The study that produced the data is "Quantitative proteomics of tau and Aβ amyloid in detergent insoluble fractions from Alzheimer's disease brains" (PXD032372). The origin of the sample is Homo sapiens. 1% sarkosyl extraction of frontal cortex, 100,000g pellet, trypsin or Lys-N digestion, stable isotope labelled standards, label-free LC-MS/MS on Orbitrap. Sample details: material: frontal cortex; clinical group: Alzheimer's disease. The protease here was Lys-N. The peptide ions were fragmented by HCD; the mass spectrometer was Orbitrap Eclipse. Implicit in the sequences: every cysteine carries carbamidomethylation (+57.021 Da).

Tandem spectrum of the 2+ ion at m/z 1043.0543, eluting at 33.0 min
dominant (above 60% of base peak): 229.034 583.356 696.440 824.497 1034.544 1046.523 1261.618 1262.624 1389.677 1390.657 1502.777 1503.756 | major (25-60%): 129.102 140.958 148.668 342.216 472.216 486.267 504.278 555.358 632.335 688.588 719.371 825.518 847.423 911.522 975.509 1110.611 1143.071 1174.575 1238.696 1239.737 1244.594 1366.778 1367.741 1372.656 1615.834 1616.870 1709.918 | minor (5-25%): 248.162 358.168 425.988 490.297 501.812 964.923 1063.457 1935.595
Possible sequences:
1. KAAAQLLQSQAQQSGAQQTK | 99%
Mods: none | Elemental formula: C86H149N29O31 | Mass error: -1.6 ppm | Matched intensity: 66% | Protein: Septin-11 (SEPTIN11, Q9NVA2) | Observed mass: 2084.094 Da | Residues whose order the peaks leave open: K1-A4, G15-A16, T19-K20
Ions assigned: {"y1-H2O": 129.10, "y2": 248.16, "b4": 342.22, "y4-H2O": 486.27, "y4": 504.28, "a6": 555.36, "b6": 583.36, "y6": 632.34, "b7": 696.44, "y7": 719.37, "b8": 824.50, "y8": 847.42, "b9": 911.52, "precursor-NH3++": 1034.54, "y10": 1046.52, "b11": 1110.61, "y11": 1174.58, "b12": 1238.70, "y12-NH3": 1244.59, "y12": 1261.62, "y12 iso1": 1262.62, "y13-NH3": 1372.66, "y13": 1389.68, "y14": 1502.78, "y15": 1615.83, "b17": 1709.92}